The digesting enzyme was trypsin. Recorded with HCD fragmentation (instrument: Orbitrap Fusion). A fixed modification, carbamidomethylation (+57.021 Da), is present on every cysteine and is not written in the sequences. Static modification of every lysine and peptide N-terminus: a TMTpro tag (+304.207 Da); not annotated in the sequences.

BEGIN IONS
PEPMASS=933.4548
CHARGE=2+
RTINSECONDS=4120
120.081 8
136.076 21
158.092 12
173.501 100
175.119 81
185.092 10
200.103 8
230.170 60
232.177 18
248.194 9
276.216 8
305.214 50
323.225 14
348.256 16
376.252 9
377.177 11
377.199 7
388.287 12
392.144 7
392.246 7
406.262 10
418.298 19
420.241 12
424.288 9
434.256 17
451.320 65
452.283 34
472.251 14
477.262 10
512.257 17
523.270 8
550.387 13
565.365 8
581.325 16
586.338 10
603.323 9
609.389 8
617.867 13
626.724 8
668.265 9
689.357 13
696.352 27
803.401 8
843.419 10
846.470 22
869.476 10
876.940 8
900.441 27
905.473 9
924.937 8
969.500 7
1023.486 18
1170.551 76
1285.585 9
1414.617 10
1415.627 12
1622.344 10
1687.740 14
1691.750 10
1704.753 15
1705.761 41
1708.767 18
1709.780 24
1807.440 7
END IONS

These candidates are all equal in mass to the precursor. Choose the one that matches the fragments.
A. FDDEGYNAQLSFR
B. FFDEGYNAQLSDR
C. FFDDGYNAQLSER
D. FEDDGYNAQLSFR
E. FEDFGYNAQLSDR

(E)

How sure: 99%
Annotated peaks: 175.12 = y1+ | 377.18 = y3+ | 689.36 = y6+ | 803.40 = y7+ | 1023.49 = y9+ | 1170.55 = y10+ | 1285.59 = y11+ | 1414.62 = y12+ | 452.28 = b1+ | 581.33 = b2+ | 696.35 = b3+ | 843.42 = b4+ | 900.44 = b5+ | 158.09 = y1-NH3+ | 472.25 = y4-H2O+ | 424.29 = a1+ | 924.94 = parent-NH3++ | 392.14 = internal EDF | 120.08 = imm F | 136.08 = imm Y | 305.21 = intact tag | 1415.63 = y12+ M+1